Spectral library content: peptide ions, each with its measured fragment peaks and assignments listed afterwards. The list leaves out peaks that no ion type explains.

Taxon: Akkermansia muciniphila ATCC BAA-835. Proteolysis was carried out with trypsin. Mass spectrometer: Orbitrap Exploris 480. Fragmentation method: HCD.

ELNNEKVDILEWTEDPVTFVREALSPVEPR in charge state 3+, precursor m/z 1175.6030
848.974 [100.00] [y15^2+]
272.172 [37.43] [y2]
1169.598 [32.86] [precursor-H2O^3+]
1349.698 [31.52] [y23^2+]
1235.637 [29.52] [y21^2+]
1399.234 [28.05] [y24^2+]
1114.576 [19.64] [y19^2+]
1179.086 [18.06] [y20^2+]
827.425 [15.68] [b7]
1095.229 [15.65] [y28^3+ 13C]
1021.533 [15.56] [y18^2+]
1463.278 [11.90] [y25^2+]
1292.182 [11.58] [y22^2+]
1055.535 [10.73] [b9]
942.450 [10.58] [b8]
906.487 [9.52] [y16^2+]
600.259 [9.44] [b5]
582.249 [6.90] [b5-H2O]
1132.588 [6.70] [y29^3+]
1168.642 [6.40] [b10]
1297.683 [6.40] [b11]
809.413 [5.83] [b7-H2O]
971.023 [5.78] [y17^2+]
1828.867 [5.55] [b15]
1094.899 [5.38] [y28^3+]
120.080 [5.14] [F immonium]
728.358 [4.46] [b6]
1627.304 [4.39] [b28^2+]
243.136 [4.35] [b2]
471.224 [4.02] [b4]
175.119 [3.79] [y1]
868.480 [3.72] [y8]
215.140 [3.58] [a2]
1150.609 [3.48] [b10-H2O]
357.176 [3.28] [b3]
197.129 [3.09] [internal-PV]
711.330 [3.01] [b6-NH3]
255.145 [2.98] [y2-NH3]
1151.596 [2.77] [b10-NH3]
Match probability: 0.99

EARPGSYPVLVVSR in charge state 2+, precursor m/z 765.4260
136.076 [100.00] [Y immonium]
756.917 [78.67] [precursor-NH3^2+]
756.409 [49.48] [precursor-H2O^2+]
700.906 [47.04] [y13^2+]
1173.663 [37.27] [y11]
175.119 [27.15] [y1]
357.187 [24.95] [b3]
769.492 [14.28] [y7]
112.087 [7.83] [R-NH3 immonium]
1070.568 [7.68] [b10]
535.785 [7.21] [b10^2+]
957.484 [7.18] [b9]
1355.717 [7.08] [b13]
1169.638 [6.50] [b11]
245.127 [6.03] [y2-NH3]
761.365 [5.88] [b7]
Match probability: 0.99

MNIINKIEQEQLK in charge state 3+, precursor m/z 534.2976
104.053 [100.00] [M immonium]
246.091 [72.31] [b2]
887.484 [54.35] [y7]
774.399 [49.12] [y6]
565.314 [48.14] [y9^2+]
621.856 [42.19] [y10^2+]
678.399 [33.50] [y11^2+]
129.102 [32.15] [y1-H2O]
735.421 [30.27] [y12^2+]
200.139 [28.44] [internal-NI-CO]
1129.620 [25.10] [y9]
228.134 [24.38] [internal-NI]
199.180 [19.06] [internal-II-CO]
645.359 [17.04] [y5]
229.064 [16.99] [b2-NH3]
508.292 [16.60] [y8^2+]
147.112 [16.15] [y1]
1015.576 [16.09] [y8]
243.145 [14.93] [internal-NK]
726.908 [14.26] [y12-NH3^2+]
356.229 [12.34] [internal-INK]
628.329 [12.10] [y5-NH3]
556.802 [12.09] [y9-NH3^2+]
517.298 [11.04] [y4]
260.197 [10.83] [y2]
1242.709 [9.88] [y10]
359.174 [9.65] [b3]
341.219 [9.63] [internal-NII]
227.176 [9.30] [internal-II]
756.389 [9.00] [y6-H2O]
218.096 [8.59] [a2]
613.343 [8.33] [y10-NH3^2+]
469.316 [7.44] [internal-IINK]
130.087 [6.49] [y1-NH3]
499.289 [4.62] [y4-H2O]
627.346 [4.57] [y5-H2O]
101.071 [4.52] [Q immonium]
1112.595 [4.47] [y9-NH3]
669.883 [4.36] [y11-NH3^2+]
388.256 [4.32] [y3]
258.109 [4.05] [internal-EQ]
612.849 [3.86] [y10-H2O^2+]
371.232 [3.78] [y3-NH3]
869.472 [3.39] [y7-H2O]
386.167 [3.16] [internal-QEQ]
370.246 [3.07] [y3-H2O]
102.055 [2.89] [E immonium]
342.149 [2.83] [b3-NH3]
240.098 [2.64] [internal-EQ-H2O]
1225.670 [2.44] [y10-NH3]
Match probability: 0.99

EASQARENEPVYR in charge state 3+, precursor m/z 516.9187
534.303 [100.00] [y4]
674.834 [84.70] [y11^2+]
567.288 [65.27] [y9^2+]
175.119 [50.42] [y1]
102.055 [36.28] [a1]
631.316 [35.70] [y10^2+]
267.655 [29.62] [y4^2+]
173.092 [25.99] [a2]
710.357 [22.05] [y12^2+]
622.806 [21.76] [y10-NH3^2+]
437.250 [19.29] [y3]
338.181 [18.47] [y2]
531.768 [17.77] [y8^2+]
183.077 [15.49] [b2-H2O]
558.778 [14.12] [y9-NH3^2+]
868.389 [13.61] [b8-H2O]
666.326 [11.51] [y11-NH3^2+]
997.435 [11.44] [b9-H2O]
523.255 [10.47] [y8-NH3^2+]
216.097 [9.87] [internal-SQ]
201.086 [9.54] [b2]
269.124 [9.23] [internal-ASQ-H2O]
270.108 [9.15] [b3-H2O]
321.156 [9.07] [y2-NH3]
287.134 [8.81] [internal-ASQ]
136.075 [7.64] [Y immonium]
398.163 [7.13] [b4-H2O]
101.070 [7.11] [Q immonium]
663.336 [6.98] [y5]
558.278 [6.75] [y9-H2O^2+]
198.086 [6.57] [internal-SQ-H2O]
112.086 [6.01] [R-NH3 immonium]
777.382 [5.62] [y6]
Match probability: 0.99

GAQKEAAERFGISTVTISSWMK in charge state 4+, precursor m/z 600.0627
638.296 [100.00] [y5]
852.428 [63.96] [y7]
714.864 [54.88] [b14-H2O^2+]
723.870 [43.07] [b14^2+]
751.381 [41.21] [y6]
187.144 [30.22] [internal-TI-CO]
664.341 [24.84] [b13-H2O^2+]
814.923 [22.88] [b16-H2O^2+]
629.831 [21.78] [b12^2+]
673.346 [20.14] [b13^2+]
573.290 [19.52] [b11^2+]
101.071 [18.47] [a2]
551.262 [17.80] [y4]
773.405 [14.20] [b15^2+]
129.102 [13.57] [y1-H2O]
159.092 [12.33] [W immonium]
278.153 [11.79] [y2]
464.234 [9.58] [y3]
549.621 [9.31] [b16^3+]
361.149 [9.20] [internal-SSW]
257.125 [9.01] [b3]
823.928 [8.95] [b16^2+]
343.140 [8.94] [internal-SSW-H2O]
764.399 [8.37] [b15-H2O^2+]
514.262 [8.27] [b5]
129.066 [8.14] [b2]
147.113 [7.57] [y1]
215.139 [7.56] [internal-TI]
595.807 [6.09] [precursor-NH3^4+]
173.128 [5.86] [internal-IS-CO]
201.124 [5.84] [internal-IS]
585.301 [5.78] [b6]
951.498 [5.14] [y8]
130.086 [3.89] [y1-NH3]
376.194 [3.88] [y6^2+]
595.557 [3.80] [precursor-H2O^4+]
933.484 [3.68] [y8-H2O]
274.118 [3.54] [internal-SW]
496.249 [3.50] [b5-H2O]
120.081 [3.47] [F immonium]
915.471 [3.34] [b18-NH3^2+]
620.286 [3.31] [y5-H2O]
834.419 [3.30] [y7-H2O]
471.243 [3.29] [b9^2+]
656.335 [3.23] [b7]
183.113 [3.13] [internal-IS-H2O]
587.310 [2.89] [b17^3+]
941.486 [2.72] [b9]
104.053 [2.69] [M immonium]
621.315 [2.67] [b12-NH3^2+]
1145.572 [2.40] [b11]
Match probability: 0.99